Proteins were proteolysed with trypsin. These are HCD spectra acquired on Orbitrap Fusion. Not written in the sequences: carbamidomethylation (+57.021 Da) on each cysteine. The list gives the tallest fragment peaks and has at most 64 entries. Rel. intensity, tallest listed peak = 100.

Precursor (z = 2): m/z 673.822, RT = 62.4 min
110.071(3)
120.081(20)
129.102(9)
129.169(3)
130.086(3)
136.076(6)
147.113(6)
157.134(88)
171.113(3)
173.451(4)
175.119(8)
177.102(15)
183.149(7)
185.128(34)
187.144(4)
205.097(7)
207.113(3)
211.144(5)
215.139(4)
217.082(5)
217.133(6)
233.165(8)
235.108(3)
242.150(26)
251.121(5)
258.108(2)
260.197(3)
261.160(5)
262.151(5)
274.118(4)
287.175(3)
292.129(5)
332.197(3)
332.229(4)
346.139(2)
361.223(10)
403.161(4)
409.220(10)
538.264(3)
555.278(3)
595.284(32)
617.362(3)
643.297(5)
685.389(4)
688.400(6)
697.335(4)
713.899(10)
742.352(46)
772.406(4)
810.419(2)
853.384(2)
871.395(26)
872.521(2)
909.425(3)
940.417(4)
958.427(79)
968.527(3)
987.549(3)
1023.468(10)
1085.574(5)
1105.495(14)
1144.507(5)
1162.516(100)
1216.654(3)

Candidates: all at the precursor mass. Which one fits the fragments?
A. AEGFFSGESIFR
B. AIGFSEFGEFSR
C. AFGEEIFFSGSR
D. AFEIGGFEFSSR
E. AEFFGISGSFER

The answer is B.

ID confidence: confident
Marked peaks: 120.081 immonium F, 157.134 a2, 171.113 IG internal, 175.119 y1, 177.102 GF-CO internal, 185.128 b2, 205.097 GF internal, 207.113 FS-CO internal, 217.082 SE internal, 235.108 FS internal, 242.150 b3, 262.151 y2, 274.118 GFS-H2O internal, 292.129 GFS internal, 409.220 y3, 538.264 y4, 595.284 y5, 742.352 y6, 853.384 y7-H2O, 871.395 y7, 940.417 y8-H2O, 958.427 y8, 1105.495 y9, 1144.507 y10-H2O, 1162.516 y10